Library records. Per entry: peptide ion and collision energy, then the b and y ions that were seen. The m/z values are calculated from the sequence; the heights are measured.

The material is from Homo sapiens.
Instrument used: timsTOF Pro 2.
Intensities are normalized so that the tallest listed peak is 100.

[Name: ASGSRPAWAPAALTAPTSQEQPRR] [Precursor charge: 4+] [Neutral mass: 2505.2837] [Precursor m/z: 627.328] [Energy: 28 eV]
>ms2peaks
- 343.19=82 <y5++>
- 556.28=97 <b6>
- 627.32=100 <b7>
- 813.40=36 <b8>
- 813.43=60 <y6>
- 847.44=74 <b18++>
- 847.45=68 <y16++>
- 884.44=81 <b9>
- 911.47=54 <b19++>
//

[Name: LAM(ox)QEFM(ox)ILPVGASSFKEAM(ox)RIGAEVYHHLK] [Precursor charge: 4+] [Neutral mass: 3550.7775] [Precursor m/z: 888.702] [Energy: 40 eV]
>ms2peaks
- 332.16=55 <b3>
- 349.19=32 <y5++>
- 460.22=24 <b4>
- 589.27=100 <b5>
- 736.33=14 <b6>
- 883.37=73 <b7>
- 941.98=38 <b17++>
- 996.45=35 <b8>
- 1053.55=73 <y9>
- 1109.54=49 <b9>
- 1222.13=77 <y22++>
- 1278.64=57 <b23++>
- 1278.67=27 <y23++>
//

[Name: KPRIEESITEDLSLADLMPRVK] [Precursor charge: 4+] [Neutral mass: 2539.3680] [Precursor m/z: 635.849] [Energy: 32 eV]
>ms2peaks
- 402.28=33 <y3>
- 420.73=45 <b7++>
- 465.27=39 <y8++>
- 477.27=62 <b8++>
- 499.34=100 <y4>
- 521.81=71 <y9++>
- 565.32=65 <y10++>
- 592.32=55 <b10++>
- 630.38=71 <y5>
- 649.83=66 <b11++>
- 679.38=89 <y12++>
- 706.38=58 <b12++>
- 743.46=85 <y6>
- 743.90=89 <y13++>
- 749.89=63 <b13++>
- 794.42=81 <y14++>
- 806.43=67 <b14++>
- 840.46=39 <b7>
- 858.49=60 <y7>
- 899.47=58 <b16++>
- 929.52=57 <y8>
- 953.54=48 <b8>
- 1042.61=20 <y9>
- 1129.64=19 <y10>
- 1183.63=52 <b10>
- 1298.66=25 <b11>
//